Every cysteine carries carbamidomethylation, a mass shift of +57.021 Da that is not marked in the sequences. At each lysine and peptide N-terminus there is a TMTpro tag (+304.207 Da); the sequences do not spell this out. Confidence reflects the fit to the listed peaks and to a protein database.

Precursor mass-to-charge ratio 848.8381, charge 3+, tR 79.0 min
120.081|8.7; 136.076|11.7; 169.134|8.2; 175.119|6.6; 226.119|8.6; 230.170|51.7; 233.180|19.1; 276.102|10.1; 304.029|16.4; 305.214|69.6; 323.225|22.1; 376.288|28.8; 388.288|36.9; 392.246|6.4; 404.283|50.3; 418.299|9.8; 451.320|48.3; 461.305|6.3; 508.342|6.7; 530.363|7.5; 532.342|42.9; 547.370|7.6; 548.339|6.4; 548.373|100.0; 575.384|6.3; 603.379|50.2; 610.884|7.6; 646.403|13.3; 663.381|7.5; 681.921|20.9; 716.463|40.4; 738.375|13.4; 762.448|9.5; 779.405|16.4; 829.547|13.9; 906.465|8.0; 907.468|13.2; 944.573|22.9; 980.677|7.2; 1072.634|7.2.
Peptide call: VQALLDQYNSQKPK
Conf.: 0.99
PTMs: only the fixed ones; Elemental formula: C96[13C]21H193N23[15N]6O32; Precursor mass error: +1.2 ppm; Share of listed intensity explained: 62%; Backbone bonds with an ion: 10 of 13; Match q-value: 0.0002
What each peak is: [(136.08, "imm Y"), (305.21, "cleaved tag"), (376.29, "a1"), (404.28, "b1"), (451.32, "y1"), (530.36, "y2-H2O"), (532.34, "b2"), (548.37, "y2"), (575.38, "a3"), (603.38, "b3"), (646.40, "y6-H2O^2+"), (716.46, "b4"), (762.45, "NSQK internal"), (829.55, "b5"), (944.57, "b6"), (980.68, "y3"), (1072.63, "b7")]

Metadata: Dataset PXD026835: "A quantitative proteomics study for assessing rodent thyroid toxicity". This sample is of Rattus norvegicus origin. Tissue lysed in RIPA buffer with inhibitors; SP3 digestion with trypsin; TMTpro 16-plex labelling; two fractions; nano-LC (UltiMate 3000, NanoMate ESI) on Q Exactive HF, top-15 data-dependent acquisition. Experimental condition: strain: Wistar (RjHan:WI), male; material: liver; fraction: 1. Enzyme: trypsin. MS instrument: Q Exactive HF | fragmentation: HCD.